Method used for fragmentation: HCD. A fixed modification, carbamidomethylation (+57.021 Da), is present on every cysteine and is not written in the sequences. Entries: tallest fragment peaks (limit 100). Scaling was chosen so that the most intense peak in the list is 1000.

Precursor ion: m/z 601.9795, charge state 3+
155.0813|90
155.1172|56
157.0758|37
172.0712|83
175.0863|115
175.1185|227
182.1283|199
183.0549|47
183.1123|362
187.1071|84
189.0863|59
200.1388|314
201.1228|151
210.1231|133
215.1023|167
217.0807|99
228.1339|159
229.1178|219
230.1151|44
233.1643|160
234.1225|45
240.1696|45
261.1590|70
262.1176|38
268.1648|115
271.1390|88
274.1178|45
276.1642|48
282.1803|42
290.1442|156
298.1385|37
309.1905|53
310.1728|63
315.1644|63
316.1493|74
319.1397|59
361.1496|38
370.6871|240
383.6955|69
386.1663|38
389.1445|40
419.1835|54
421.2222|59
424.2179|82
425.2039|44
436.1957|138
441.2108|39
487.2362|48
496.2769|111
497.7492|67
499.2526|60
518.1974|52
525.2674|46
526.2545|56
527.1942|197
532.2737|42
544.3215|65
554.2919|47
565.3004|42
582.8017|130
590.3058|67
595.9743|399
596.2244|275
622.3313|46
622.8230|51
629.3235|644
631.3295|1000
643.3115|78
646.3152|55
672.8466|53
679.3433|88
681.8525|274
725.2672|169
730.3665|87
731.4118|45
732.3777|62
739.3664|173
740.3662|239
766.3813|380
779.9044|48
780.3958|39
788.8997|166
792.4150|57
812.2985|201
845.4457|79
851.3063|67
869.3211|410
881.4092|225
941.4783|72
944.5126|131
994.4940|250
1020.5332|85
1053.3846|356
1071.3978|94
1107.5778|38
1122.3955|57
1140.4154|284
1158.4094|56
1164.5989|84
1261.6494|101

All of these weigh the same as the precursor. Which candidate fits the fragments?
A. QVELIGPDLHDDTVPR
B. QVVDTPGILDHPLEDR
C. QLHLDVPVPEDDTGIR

Choice B (QVVDTPGILDHPLEDR).

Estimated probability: 99%
Annotation: 155.0813 -> int PG, 175.1185 -> y1, 187.1071 -> int VD-CO, 189.0863 -> int DT-CO, 200.1388 -> a2, 201.1228 -> int LD-CO, 210.1231 -> b2-H2O, 215.1023 -> int VD, 217.0807 -> int DT, 228.1339 -> b2, 229.1178 -> int LD, 268.1648 -> int PGI, 290.1442 -> y2, 298.1385 -> int VDT-H2O, 309.1905 -> b3-H2O, 310.1728 -> b3-NH3, 315.1644 -> y5^2, 316.1493 -> int VDT, 383.6955 -> y6^2, 419.1835 -> y3, 424.2179 -> b4-H2O, 425.2039 -> b4-NH3, 441.2108 -> y7^2, 496.2769 -> int PGILD, 497.7492 -> y8^2, 525.2674 -> b5-H2O, 526.2545 -> b5-NH3, 532.2737 -> y4, 554.2919 -> y9^2, 582.8017 -> y10^2, 595.9743 -> prec-H2O^3, 629.3235 -> y5, 631.3295 -> y11^2, 672.8466 -> y12-H2O^2, 679.3433 -> b7-H2O, 681.8525 -> y12^2, 730.3665 -> y13-H2O^2, 739.3664 -> y13^2, 766.3813 -> y6, 788.8997 -> y14^2, 881.4092 -> y7, 994.4940 -> y8, 1020.5332 -> b10-H2O, 1107.5778 -> y9, 1164.5989 -> y10, 1261.6494 -> y11